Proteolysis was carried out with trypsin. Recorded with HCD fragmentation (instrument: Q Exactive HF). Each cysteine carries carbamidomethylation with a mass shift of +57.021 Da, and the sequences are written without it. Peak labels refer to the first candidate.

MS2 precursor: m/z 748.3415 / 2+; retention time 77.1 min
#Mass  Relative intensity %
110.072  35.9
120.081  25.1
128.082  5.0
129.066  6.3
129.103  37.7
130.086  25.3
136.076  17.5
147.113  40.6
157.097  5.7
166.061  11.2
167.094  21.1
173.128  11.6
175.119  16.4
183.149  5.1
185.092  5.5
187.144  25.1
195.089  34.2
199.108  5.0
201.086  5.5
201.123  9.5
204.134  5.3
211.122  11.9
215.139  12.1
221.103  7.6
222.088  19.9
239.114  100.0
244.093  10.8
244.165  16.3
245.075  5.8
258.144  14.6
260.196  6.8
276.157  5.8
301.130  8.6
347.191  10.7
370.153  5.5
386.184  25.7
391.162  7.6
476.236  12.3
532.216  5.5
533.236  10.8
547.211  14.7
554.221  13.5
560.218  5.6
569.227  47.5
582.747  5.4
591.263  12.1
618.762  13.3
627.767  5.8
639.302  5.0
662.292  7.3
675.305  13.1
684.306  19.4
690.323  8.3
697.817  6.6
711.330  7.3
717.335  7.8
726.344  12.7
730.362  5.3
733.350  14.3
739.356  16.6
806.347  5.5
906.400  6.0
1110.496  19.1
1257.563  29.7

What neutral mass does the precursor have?
The expression (m/z − 1.00728) × 2 evaluates to 1494.668 Da.

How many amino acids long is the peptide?
The peptide has 13 residues.

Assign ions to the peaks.
110.07 -> imm(H), 120.08 -> imm(F), 129.10 -> y1-H2O, 130.09 -> y1-NH3, 147.11 -> y1, 201.09 -> internal-EA, 211.12 -> a2, 221.10 -> b2-H2O, 239.11 -> b2, 245.08 -> internal-DE, 258.14 -> y2-H2O, 276.16 -> y2, 347.19 -> y3, 386.18 -> b3, 476.24 -> y4, 591.26 -> y5, 697.82 -> y12++, 806.35 -> b7, 906.40 -> y8, 1110.50 -> y10, 1257.56 -> y11

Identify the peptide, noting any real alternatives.
THFGFTDVDEAEK, near certain, 99%

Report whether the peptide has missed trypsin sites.
There are none.

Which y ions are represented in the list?
y1, y2, y3, y4, y5, y8, y10, y11 and y12.

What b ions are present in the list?
b2, b3 and b7.

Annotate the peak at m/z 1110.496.
m/z 1110.496 corresponds to y10, i.e. the last 10 residues (GFTDVDEAEK), charge 1+.